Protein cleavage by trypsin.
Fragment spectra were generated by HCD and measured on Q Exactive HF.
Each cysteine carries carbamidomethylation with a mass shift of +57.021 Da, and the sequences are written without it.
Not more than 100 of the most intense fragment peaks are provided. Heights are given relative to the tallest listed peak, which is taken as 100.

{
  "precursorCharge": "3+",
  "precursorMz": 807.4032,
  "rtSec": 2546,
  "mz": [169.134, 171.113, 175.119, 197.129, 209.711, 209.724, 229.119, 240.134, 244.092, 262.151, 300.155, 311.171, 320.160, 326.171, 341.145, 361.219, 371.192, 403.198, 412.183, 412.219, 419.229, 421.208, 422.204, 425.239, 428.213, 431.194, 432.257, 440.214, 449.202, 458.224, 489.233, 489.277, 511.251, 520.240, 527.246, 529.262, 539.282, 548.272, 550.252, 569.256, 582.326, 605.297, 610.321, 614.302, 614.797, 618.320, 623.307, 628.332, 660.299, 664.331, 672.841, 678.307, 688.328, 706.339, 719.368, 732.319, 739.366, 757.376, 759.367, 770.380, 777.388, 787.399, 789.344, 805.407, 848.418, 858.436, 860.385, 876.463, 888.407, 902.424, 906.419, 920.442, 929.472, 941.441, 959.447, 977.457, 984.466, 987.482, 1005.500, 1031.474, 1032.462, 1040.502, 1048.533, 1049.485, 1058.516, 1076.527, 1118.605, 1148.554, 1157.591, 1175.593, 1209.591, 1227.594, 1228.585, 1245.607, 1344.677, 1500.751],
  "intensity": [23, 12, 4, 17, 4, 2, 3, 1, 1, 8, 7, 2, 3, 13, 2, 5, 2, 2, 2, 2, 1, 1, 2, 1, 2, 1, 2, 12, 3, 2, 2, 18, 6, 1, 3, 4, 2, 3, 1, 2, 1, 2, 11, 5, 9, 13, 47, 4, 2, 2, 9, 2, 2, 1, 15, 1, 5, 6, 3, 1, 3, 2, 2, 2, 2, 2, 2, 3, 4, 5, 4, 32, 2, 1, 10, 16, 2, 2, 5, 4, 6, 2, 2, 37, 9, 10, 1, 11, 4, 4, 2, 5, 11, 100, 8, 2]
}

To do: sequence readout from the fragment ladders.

Precursor neutral mass is 2419.188 Da (m/z 807.4032, charge state 3+).

The y ions, taken from the C-terminus, build up from water plus a proton (19.018):
y1 175.119: +156.101 = R
y2 262.151: +87.032 = S
y3 361.219: +99.068 = V
y4 432.257: +71.038 = A
y5 489.277: +57.020 = G
y6 618.320: +129.043 = E
y7 719.368: +101.048 = T
y? 1049.485: +330.117 = a gap, not read here
y? 1148.554: +99.069 = V
y? 1245.607: +97.053 = P
y? 1344.677: +99.070 = V
Delta mass, final y ion to intact peptide (MH+): 1075.52 = a gap, not read here

b ladder (N-terminus first), start = proton (1.007):
b2 171.113: +170.106 = a gap that fits A + V, or G + L/I (order open)
b3 300.155: +129.042 = E
b4 371.192: +71.037 = A
b5 428.213: +57.021 = G
b6 529.262: +101.049 = T
b7 628.332: +99.070 = V
b8 757.376: +129.044 = E
b9 920.442: +163.066 = Y
b10 977.457: +57.015 = G
b11 1076.527: +99.070 = V
b12 1175.593: +99.066 = V
b? 1500.751: +325.158 = a gap, not read here

The complement of y 1049.485 lies 129.03 from b 1500.751: E
The complement of y 719.368 lies 201.08 from b 1500.751: a gap that fits N + S (order open)

These steps get as far as <170.106>EAGTVEYGVVPVE<201.08>TEGAVSR, leaving the gaps open.

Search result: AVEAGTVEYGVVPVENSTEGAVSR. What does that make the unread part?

170.106 Da is AV, whose residues add up to 170.106.
201.08 Da is NS, whose residues add up to 201.075.
Whole peptide: calculated 2419.187 Da, measured 2419.188.

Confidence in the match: 99%
Assignments: 175.12 is y1; 262.15 is y2; 361.22 is y3; 432.26 is y4; 489.28 is y5; 618.32 is y6; 719.37 is y7; 1049.49 is y10; 1148.55 is y11; 1245.61 is y12; 623.31 is y12++; 1344.68 is y13; 672.84 is y13++; 171.11 is b2; 300.16 is b3; 371.19 is b4; 428.21 is b5; 529.26 is b6; 628.33 is b7; 757.38 is b8; 920.44 is b9; 977.46 is b10; 1076.53 is b11; 1175.59 is b12; 1500.75 is b15; 1031.47 is y10-H2O; 1032.46 is y10-NH3; 1227.59 is y12-H2O; 1228.59 is y12-NH3; 614.30 is y12-H2O++; 614.80 is y12-NH3++; 664.33 is y13-NH3++; 511.25 is b6-H2O; 610.32 is b7-H2O; 739.37 is b8-H2O; 902.42 is b9-H2O; 959.45 is b10-H2O; 1058.52 is b11-H2O; 1157.59 is b12-H2O; 1048.53 is a11; 169.13 is int VP-CO; 197.13 is int VP; 229.12 is int VE; 244.09 is int EN; 320.16 is int YGV; 326.17 is int PVE; 419.23 is int YGVV; 425.24 is int VPVE; 440.21 is int PVEN; 449.20 is int VEYG; 527.25 is int PVENS